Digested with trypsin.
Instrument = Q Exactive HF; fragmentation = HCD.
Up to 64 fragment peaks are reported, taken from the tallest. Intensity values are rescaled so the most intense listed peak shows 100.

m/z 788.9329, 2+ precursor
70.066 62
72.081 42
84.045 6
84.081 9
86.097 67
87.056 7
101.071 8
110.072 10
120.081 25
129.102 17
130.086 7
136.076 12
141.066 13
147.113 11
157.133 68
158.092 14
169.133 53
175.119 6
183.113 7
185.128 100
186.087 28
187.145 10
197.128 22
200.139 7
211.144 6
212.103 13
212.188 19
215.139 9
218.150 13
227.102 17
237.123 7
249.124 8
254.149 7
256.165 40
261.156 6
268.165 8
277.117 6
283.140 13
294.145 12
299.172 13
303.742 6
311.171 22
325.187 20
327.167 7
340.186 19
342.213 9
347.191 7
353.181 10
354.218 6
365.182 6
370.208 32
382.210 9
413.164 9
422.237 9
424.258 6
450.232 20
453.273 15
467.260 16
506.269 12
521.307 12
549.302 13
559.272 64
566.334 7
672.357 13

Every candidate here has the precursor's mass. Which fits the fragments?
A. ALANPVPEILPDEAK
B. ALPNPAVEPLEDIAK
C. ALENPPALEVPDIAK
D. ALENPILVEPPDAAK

Answer A: ALANPVPEILPDEAK.

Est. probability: 99%
Peak assignments:
ion	m/z
Imm-P	70.066
Imm-V	72.081
Imm-E-H2O	84.045
Imm-K-NH3	84.081
Imm-L/I	86.097
Imm-N	87.056
y1-H2O	129.102
y1-NH3	130.086
y1	147.113
a2	157.133
AN-CO internal	158.092
PV-CO internal	169.133
b2	185.128
AN internal	186.087
PV internal	197.128
y2-H2O	200.139
LP internal	211.144
NP internal	212.103
y2	218.150
PE internal	227.102
b3	256.165
ANP internal	283.140
LAN internal	299.172
NPV internal	311.171
PEI internal	340.186
a4	342.213
y3	347.191
b4-NH3	353.181
b4	370.208
ANPV internal	382.210
PDEA internal	413.164
b5-NH3	450.232
PEIL internal	453.273
b5	467.260
y9^2	506.269
b6-NH3	549.302
y5	559.272
b6	566.334
y6	672.357